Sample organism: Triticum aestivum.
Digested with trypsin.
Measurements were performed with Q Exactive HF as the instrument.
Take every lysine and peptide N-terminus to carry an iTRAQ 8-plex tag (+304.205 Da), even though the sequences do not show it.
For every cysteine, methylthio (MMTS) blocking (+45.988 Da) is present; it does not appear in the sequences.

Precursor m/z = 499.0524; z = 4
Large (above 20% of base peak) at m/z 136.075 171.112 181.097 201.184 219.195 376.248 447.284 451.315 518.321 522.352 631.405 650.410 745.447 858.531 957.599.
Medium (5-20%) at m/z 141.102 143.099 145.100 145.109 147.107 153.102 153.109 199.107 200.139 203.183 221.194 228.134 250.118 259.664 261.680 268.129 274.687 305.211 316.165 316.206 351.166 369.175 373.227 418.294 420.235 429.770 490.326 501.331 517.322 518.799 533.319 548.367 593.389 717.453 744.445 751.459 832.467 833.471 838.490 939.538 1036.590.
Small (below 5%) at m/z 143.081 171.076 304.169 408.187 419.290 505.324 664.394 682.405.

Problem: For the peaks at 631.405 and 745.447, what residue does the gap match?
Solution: Measured gap 114.042 versus residue mass 114.043: a match to asparagine (N).

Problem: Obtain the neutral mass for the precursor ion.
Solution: Result 1992.180 Da; calc: (m/z − 1.00728) × 4.

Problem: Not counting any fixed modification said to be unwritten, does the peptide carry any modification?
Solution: Negative.

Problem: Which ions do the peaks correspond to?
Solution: y_1 = 451.315, y_2 = 522.352, y_2++ = 261.680, y_3 = 593.389, y_4 = 650.410, y_5 = 751.459, y_6 = 838.490, y_7 = 939.538, y_8 = 1036.590, y_8++ = 518.799, b_1 = 376.248, b_2 = 447.284, b_3 = 518.321, b_4 = 631.405, b_5 = 745.447, b_6 = 858.531, b_7 = 957.599, y_2-NH3 = 505.324, a_2 = 419.290, a_3 = 490.326, a_5 = 717.453, int(AA) = 143.081, int(PT-CO) = 171.112, int(PT-H2O) = 181.097, int(PT) = 199.107, int(LN-CO) = 200.139, int(LN) = 228.134, cleaved tag = 305.211

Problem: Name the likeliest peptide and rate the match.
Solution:
1) AAALNIVPTSTGAAK (0.99)

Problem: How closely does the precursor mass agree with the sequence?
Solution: m/z calculated: 499.0530. Resulting error: -1.2 ppm.

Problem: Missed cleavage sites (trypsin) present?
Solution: Count: 0.

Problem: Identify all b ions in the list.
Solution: b1, b2, b3, b4, b5, b6 and b7.